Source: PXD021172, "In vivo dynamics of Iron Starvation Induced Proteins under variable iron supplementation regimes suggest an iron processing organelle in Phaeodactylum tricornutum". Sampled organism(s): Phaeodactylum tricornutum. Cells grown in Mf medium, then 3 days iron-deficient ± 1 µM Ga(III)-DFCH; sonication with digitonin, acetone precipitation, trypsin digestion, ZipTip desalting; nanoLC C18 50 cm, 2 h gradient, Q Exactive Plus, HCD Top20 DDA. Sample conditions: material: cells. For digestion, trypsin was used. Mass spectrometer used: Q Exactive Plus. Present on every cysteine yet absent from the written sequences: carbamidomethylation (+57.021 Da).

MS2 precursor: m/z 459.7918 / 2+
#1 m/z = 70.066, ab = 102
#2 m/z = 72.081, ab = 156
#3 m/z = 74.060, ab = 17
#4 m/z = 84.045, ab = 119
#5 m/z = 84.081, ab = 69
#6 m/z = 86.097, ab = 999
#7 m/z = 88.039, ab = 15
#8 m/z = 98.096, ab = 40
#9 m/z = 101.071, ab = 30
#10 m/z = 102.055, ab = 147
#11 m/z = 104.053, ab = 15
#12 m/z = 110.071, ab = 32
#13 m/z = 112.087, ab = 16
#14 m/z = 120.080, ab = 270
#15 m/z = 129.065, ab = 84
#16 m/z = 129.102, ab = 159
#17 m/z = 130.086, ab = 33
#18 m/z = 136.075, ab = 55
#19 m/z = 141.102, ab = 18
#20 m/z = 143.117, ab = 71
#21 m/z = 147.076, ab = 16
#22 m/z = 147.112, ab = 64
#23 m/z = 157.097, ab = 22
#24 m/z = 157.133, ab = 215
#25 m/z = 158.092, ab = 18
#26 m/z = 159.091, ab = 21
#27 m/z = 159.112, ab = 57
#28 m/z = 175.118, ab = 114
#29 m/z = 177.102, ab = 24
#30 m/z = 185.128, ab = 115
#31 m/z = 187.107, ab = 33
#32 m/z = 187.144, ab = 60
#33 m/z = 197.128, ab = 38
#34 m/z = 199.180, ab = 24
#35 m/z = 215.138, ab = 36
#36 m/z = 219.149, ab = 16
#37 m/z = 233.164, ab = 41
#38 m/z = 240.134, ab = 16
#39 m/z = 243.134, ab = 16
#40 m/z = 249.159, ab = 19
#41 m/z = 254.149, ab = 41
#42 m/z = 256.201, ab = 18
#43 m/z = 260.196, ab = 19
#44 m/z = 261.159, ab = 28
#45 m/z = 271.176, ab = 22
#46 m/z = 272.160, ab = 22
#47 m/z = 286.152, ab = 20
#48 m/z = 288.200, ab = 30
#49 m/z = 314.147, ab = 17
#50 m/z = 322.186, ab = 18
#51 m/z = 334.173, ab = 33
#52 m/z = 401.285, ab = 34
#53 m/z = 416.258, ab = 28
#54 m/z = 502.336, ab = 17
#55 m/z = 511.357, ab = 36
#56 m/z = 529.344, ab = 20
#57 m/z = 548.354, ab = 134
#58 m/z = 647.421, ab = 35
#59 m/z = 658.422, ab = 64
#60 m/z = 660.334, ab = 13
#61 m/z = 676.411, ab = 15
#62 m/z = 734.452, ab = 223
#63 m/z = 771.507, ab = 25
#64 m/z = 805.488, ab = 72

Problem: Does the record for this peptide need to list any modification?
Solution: None to report.

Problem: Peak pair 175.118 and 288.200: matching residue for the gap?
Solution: Gap 113.082: leucine or isoleucine (L/I), residue mass 113.084.

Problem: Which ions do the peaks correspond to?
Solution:
y1: 175.118
y2: 288.200
y3: 401.285
y4: 548.354
y5: 647.421
y6: 734.452
y7: 805.488
b2: 185.128
b3: 272.160
y1-NH3: 158.092
y2-NH3: 271.176
b3-H2O: 254.149
a2: 157.133
int(SV-CO): 159.112
int(SV): 187.107
int(FL-CO): 233.164
int(FL): 261.159
int(SVF): 334.173
immonium V: 72.081
immonium L/I: 86.097
immonium R-NH3: 112.087
immonium F: 120.080

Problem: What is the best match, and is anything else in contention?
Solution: LASVFLIR
Match confidence: 99%
Alternative assignments: none close

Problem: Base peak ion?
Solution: For m/z 86.097, the assignment is immonium L/I: the immonium ion of leucine or isoleucine.

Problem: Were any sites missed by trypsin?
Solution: It has none.

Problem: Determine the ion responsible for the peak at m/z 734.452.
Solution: m/z 734.452 is y6: the last 6 residues (SVFLIR), charge 1+.

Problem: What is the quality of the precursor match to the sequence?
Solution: Compared with the calculated m/z (459.7922), the error amounts to -0.9 ppm.